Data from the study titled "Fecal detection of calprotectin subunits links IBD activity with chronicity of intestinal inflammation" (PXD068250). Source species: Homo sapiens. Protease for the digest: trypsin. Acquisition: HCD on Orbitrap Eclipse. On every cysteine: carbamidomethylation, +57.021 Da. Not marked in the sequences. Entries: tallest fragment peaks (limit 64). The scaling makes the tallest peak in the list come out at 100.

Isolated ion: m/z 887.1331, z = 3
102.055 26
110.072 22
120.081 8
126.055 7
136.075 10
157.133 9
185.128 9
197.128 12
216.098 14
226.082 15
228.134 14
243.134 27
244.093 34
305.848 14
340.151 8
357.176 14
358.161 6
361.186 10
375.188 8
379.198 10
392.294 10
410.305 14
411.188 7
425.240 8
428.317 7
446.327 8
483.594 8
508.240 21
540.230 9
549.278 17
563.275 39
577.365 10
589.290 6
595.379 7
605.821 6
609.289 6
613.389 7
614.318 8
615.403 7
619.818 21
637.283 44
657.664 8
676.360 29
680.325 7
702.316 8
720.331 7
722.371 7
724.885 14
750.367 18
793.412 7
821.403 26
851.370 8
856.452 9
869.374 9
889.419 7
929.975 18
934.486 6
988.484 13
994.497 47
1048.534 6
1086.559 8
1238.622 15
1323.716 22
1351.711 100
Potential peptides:
1. SGNTFRPEVHLLPPPSEELALNEL 0.90
Formula: C119H187N31O38 | Calculated mass: 2658.3653 Da | Bond coverage: 10 of 23 | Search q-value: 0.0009 | Specificity: one end was not made by the enzyme
Fragment matches:
ion	m/z
b(12)	1351.711
b(18)²⁺	994.497
int. PPPSEE	637.283
b(10)²⁺	563.275
int. NE	244.093
b(12)²⁺	676.360
y(2)-H2O	243.134
immonium E	102.055
a(12)	1323.716
immonium H	110.072
b(11)²⁺	619.818
int. PPPSE	508.240
b(17)²⁺	929.975
int. NE-H2O	226.082
b(11)	1238.622
int. LN	228.134
y(3)-H2O	357.176
int. NT	216.098
b(13)²⁺	724.885
b(9)	988.484
int. PPPS	379.198
int. PPSEE	540.230
b(16)-H2O²⁺	856.452
int. LA	185.128
int. LA-CO	157.133
b(20)²⁺	1086.559
y(3)	375.188
immonium F	120.081
b(8)	889.419
int. PPSE	411.188
y(3)-NH3	358.161